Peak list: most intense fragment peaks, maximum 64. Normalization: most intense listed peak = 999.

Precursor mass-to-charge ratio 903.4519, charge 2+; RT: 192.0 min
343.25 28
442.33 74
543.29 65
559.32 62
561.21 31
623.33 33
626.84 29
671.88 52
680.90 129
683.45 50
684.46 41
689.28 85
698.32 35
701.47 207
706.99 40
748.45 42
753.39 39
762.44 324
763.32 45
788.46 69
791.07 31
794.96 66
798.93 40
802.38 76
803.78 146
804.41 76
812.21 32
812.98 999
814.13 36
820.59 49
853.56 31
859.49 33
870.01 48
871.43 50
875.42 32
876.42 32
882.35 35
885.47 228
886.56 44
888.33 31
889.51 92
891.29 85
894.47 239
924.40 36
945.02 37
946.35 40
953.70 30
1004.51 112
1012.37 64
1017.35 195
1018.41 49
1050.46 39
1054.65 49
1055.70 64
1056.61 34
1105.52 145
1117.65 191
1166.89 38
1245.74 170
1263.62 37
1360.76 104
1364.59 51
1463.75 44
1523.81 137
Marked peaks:
mz,ion
561.21,y4
689.28,y5
802.38,y6
1105.52,y9
1263.62,y11
1364.59,y12
1463.75,y13
343.25,b1
442.33,b2
701.47,b5
788.46,b6
889.51,b7
1004.51,b8
1117.65,b9
1245.74,b10
1360.76,b11
1523.81,b12
683.45,b5-H2O
871.43,b7-H2O
894.47,precursor-H2O^2+
Sequence: [TMT6plex]-IVTSASTDLQDYTY
Confidence: secure, 99%
Chemical formula: C77[13C]4H125N16[15N]O29 | Precursor mass error: -2.3 ppm | From protein: AP-2 complex subunit alpha-2 (Ap2a2, P18484) | Residues: 236-249 | Specificity: one end was not made by the enzyme | Residues the ladder does not order: S4-A5, T13-Y14

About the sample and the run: organism=Rattus norvegicus. Experimental condition: strain: Han Wistar (RjHan:WI); time: 12 weeks on diet; diet: CDAA and CSAA animals mixed in one TMT plex. The proteins were cleaved with trypsin. The instrument in this experiment was Orbitrap Fusion Lumos; ions were fragmented by CID. Fragment m/z values are accurate only to about 0.5.